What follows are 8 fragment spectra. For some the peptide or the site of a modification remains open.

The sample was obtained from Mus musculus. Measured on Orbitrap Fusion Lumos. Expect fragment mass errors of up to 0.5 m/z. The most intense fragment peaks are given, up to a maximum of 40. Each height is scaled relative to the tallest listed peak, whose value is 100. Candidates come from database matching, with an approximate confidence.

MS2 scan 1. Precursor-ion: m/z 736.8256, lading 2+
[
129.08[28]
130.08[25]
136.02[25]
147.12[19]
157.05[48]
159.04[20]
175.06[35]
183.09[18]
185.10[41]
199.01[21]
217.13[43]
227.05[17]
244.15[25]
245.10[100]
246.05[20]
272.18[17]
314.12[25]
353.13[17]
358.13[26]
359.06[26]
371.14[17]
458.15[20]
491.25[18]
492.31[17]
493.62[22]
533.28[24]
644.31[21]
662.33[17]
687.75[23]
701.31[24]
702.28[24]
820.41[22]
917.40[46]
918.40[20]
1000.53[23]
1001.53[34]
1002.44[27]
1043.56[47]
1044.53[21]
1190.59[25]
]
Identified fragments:
ion	m/z
y1 +R	175.06
y5	533.28
y6 +E	662.33
y8 +SA	820.41
y9 +P	917.40
b2 +SP	185.10
y2-H2O	244.15
y2-NH3	245.10
y7-H2O++	358.13
y11-H3PO4	1043.56
y12-H3PO4	1190.59
b3-H2O	314.12
b4-H2O	371.14
b5-H3PO4	458.15
a2	157.05
y6-H2O or y13-H3PO4++	644.31
precursor-H3PO4++	687.75
y9 iso1	918.40
y11-H3PO4 iso1	1044.53
Best hit: SPFGS[Phospho]PSAEALSSR
How sure: secure, 98%
Other candidates: none in contention

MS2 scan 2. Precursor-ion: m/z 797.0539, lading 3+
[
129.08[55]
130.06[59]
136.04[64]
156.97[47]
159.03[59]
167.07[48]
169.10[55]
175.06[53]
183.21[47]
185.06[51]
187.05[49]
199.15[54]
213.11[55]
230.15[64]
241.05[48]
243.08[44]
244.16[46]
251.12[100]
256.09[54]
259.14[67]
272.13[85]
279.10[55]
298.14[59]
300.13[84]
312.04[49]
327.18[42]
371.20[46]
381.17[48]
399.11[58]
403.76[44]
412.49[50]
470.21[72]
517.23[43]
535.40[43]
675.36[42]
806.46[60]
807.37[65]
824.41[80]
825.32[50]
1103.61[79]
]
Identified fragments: nothing assigned
Best hit: no reliable match

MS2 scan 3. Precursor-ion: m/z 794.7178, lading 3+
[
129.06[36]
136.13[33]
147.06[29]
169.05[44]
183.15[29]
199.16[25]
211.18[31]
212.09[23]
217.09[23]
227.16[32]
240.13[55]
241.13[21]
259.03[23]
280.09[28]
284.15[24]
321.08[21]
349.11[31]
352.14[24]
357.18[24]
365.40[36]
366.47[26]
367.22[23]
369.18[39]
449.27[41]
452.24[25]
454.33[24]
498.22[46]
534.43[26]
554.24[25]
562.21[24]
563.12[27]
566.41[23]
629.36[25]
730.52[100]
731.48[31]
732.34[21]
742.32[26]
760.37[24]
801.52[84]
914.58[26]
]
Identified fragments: nothing assigned
Best hit: none found

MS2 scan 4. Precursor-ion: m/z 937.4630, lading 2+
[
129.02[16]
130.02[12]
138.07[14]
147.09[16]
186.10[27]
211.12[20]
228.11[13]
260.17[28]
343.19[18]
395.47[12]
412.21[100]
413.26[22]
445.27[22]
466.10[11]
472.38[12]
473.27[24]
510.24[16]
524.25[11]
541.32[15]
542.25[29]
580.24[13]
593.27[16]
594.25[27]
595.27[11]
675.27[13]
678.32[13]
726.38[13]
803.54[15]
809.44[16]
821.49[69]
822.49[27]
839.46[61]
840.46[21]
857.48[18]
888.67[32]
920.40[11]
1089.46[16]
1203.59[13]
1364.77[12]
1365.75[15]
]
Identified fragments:
ion	m/z
y1 +K	147.09
y2 +I	260.17
y4 +GQ	445.27
y13	1364.77
b2 +AR	228.11
b3 +D	343.19
b4 +S[Phospho]	510.24
b10	1089.46
y1-H2O	129.02
b2-NH3	211.12
b4-H3PO4	412.21
b12-H3PO4	1203.59
precursor-H3PO4++	888.67
b4-H3PO4 iso1	413.26
Best hit: ARDS[Phospho]PPPSSNIVQGQIK
How sure: secure, 98%
Other candidates: none in contention

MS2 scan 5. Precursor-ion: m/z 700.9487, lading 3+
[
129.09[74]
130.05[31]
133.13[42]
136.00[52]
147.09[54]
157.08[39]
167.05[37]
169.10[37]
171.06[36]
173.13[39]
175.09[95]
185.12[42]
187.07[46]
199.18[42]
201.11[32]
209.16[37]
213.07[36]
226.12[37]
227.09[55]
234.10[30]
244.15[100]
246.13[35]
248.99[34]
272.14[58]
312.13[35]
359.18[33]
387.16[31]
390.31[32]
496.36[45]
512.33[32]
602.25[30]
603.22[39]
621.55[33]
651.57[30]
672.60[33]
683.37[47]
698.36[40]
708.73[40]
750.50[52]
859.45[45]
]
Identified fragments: nothing assigned
Best hit: unidentified

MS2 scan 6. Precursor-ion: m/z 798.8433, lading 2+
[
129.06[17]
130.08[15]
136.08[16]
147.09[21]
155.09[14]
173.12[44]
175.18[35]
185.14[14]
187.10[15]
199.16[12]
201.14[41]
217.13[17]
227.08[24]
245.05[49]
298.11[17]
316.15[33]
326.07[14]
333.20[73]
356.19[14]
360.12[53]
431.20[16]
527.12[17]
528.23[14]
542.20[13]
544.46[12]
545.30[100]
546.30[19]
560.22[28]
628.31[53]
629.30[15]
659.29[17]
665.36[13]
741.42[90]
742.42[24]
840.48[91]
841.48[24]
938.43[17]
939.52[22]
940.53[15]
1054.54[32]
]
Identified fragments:
ion	m/z
y1 +R	175.18
y3 +GT	333.20
y5 +PD	545.30
y8 +VLT[Phospho]	938.43
b2 +AE	201.14
b3 +D	316.15
b5 +ED	560.22
b6 +V	659.29
y4-NH3	431.20
y6-H3PO4	628.31
y7-H3PO4	741.42
y8-H3PO4	840.48
y9-H3PO4	939.52
y10-H3PO4	1054.54
b3-H2O	298.11
b5-H2O	542.20
a2	173.12
y5 iso1	546.30
y6-H3PO4 iso1	629.30
y7-H3PO4 iso1	742.42
y8-H3PO4 iso1	841.48
y9-H3PO4 iso1	940.53
Best hit: AEDEDVVLT[Phospho]PDGTR
How sure: secure, 99%
Other candidates: none in contention

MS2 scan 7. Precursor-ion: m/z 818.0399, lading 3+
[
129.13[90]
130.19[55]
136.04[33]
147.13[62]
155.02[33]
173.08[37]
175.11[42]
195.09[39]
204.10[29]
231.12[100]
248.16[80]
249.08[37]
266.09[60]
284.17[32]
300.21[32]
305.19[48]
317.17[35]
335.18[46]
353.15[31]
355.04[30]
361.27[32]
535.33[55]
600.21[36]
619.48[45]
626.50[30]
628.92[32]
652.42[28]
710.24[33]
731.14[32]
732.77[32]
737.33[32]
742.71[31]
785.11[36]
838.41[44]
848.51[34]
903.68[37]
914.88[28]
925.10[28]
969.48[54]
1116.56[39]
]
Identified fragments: nothing assigned
Best hit: unknown

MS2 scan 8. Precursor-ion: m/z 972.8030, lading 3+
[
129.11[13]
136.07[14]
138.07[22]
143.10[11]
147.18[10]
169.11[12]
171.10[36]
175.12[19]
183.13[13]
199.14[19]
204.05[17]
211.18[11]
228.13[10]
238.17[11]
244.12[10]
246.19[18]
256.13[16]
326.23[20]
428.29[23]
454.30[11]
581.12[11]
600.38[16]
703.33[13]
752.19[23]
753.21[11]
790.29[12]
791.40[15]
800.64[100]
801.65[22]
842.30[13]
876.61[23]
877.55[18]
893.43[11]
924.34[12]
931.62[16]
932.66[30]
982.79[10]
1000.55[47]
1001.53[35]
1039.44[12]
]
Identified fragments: nothing assigned
Best hit: unassigned